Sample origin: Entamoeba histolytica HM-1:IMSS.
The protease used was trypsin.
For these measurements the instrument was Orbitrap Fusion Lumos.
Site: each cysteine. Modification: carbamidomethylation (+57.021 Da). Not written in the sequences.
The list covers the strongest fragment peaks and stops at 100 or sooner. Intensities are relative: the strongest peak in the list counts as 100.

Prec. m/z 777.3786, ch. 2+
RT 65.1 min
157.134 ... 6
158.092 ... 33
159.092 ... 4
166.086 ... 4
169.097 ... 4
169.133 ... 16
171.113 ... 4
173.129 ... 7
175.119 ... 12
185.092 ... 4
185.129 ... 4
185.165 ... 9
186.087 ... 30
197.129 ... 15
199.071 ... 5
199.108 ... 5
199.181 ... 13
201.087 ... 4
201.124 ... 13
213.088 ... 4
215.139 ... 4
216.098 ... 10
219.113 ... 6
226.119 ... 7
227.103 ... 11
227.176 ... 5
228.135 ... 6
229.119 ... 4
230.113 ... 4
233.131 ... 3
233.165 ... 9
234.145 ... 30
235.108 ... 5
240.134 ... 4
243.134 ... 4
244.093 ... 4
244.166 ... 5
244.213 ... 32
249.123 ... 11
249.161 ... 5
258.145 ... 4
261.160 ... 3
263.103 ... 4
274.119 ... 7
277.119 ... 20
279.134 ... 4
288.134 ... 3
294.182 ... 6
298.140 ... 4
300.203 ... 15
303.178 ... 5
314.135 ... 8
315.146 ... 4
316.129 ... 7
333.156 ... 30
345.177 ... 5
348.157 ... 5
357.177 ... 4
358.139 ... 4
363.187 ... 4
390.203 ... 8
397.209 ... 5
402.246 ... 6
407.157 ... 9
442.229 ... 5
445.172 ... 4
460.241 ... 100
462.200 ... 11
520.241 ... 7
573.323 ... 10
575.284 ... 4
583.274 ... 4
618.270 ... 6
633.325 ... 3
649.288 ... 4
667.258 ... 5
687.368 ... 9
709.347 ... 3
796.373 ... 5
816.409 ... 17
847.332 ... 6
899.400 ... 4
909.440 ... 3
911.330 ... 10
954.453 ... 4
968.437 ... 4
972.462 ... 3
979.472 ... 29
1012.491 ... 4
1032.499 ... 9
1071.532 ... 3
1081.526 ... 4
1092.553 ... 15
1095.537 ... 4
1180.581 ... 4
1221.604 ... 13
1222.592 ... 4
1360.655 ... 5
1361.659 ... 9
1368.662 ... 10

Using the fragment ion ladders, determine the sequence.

With m/z 777.3786 and charge 2+, the precursor has a neutral mass of 1552.743 Da.

y ladder as read from the C-terminus, with water plus a proton (19.018) as the base:
y2 234.145: +215.127 = tentatively K + S, order unknown
y3 363.187: +129.042 = E
y4 460.241: +97.054 = P
y5 573.323: +113.082 = L/I
y6 687.368: +114.045 = N
y7 816.409: +129.041 = E
y8 979.472: +163.063 = Y
y9 1092.553: +113.081 = L/I
y10 1221.604: +129.051 = E
y11 1368.662: +147.058 = F
Step from the last y ion to MH+: 185.09 = tentatively A + N, or G + Q, order unknown

From the N-terminus, the b series, with one proton (1.007) as its origin:
b2 186.087: +185.080 = tentatively A + N, or G + Q, order unknown
b3 333.156: +147.069 = F
b4 462.200: +129.044 = E
b5 575.284: +113.084 = L/I

The steps fix <gap 185.080>FELYENLPE<gap 215.127>, where a mass stands for residues that they leave open. Any L could be I.

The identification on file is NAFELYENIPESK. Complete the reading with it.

185.080 Da is NA, whose residues add up to 185.080.
215.127 Da is SK, whose residues add up to 215.127.
The whole peptide comes to 1552.741 Da, against 1552.743 measured.

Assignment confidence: 0.99
Peaks accounted for:
158.092 a2
186.087 b2
199.108 internal PE-CO
215.139 internal EL-CO
216.098 internal EN-CO
219.113 internal AF
227.103 internal PE
228.135 internal NI
234.145 y2
243.134 internal EL
244.093 internal EN
249.123 internal FE-CO
277.119 internal FE
314.135 internal PES
315.146 b3-H2O
316.129 b3-NH3
333.156 b3
345.177 y3-H2O
348.157 internal AFE
357.177 internal ENI
363.187 y3
390.203 internal FEL
407.157 internal YEN
442.229 y4-H2O
445.172 b4-NH3
460.241 y4
462.200 b4
520.241 internal LYEN
573.323 y5
575.284 b5
687.368 y6
816.409 y7
979.472 y8
1092.553 y9
1221.604 y10
1368.662 y11